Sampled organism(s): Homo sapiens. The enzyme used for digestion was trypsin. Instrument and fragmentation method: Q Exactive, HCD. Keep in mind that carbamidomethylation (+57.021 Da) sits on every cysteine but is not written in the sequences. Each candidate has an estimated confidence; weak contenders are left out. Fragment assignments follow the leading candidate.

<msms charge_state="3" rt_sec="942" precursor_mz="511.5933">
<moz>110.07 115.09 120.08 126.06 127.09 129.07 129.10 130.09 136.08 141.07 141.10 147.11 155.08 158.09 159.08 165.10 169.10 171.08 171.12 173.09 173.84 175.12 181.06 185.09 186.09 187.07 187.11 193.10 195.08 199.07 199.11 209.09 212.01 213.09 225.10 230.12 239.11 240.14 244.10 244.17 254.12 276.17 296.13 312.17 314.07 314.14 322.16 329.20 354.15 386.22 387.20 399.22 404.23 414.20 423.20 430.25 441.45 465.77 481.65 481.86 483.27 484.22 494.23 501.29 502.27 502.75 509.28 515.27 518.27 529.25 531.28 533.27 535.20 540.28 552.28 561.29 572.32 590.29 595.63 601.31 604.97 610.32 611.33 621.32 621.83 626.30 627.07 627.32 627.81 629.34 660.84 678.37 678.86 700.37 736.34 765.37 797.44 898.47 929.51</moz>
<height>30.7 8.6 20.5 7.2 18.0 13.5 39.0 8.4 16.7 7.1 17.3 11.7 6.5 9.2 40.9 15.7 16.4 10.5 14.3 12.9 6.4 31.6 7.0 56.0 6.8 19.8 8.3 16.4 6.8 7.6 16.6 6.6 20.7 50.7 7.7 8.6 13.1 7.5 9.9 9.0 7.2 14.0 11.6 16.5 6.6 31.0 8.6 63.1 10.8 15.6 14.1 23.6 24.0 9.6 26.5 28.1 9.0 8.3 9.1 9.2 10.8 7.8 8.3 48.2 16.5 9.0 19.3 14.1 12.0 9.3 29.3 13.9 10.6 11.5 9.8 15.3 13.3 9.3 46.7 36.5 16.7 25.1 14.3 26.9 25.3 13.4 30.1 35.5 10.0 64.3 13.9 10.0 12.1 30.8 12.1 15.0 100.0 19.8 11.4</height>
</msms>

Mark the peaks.
175.12 [y1 +R]; 329.20 [y3 +PG]; 165.10 [y3++]; 430.25 [y4 +T]; 501.29 [y5 +A]; 572.32 [y6 +A]; 629.34 [y7 +G]; 700.37 [y8 +A]; 797.44 [y9 +P]; 399.22 [y9++]; 898.47 [y10 +T]; 518.27 [y11++ +H]; 610.32 [y13++ +PS]; 660.84 [y14++ +T]; 213.09 [b2 +DP]; 314.14 [b3 +T]; 736.34 [b7]; 158.09 [y1-NH3]; 312.17 [y3-NH3]; 483.27 [y5-H2O]; 611.33 [y7-H2O]; 509.28 [y11-H2O++]; 601.31 [y13-H2O++]; 296.13 [b3-H2O]; 185.09 [a2]; 423.20 [internal TPSH]; 110.07 [imm. H]

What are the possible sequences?
  DPTPSHTPAGAATPGR: 99%

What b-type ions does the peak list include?
b2, b3 and b7.

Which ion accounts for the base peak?
The peak at m/z 797.44 is the ion y9, which here means the last 9 residues (PAGAATPGR), charge 1+.

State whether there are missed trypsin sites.
Missed sites: 0.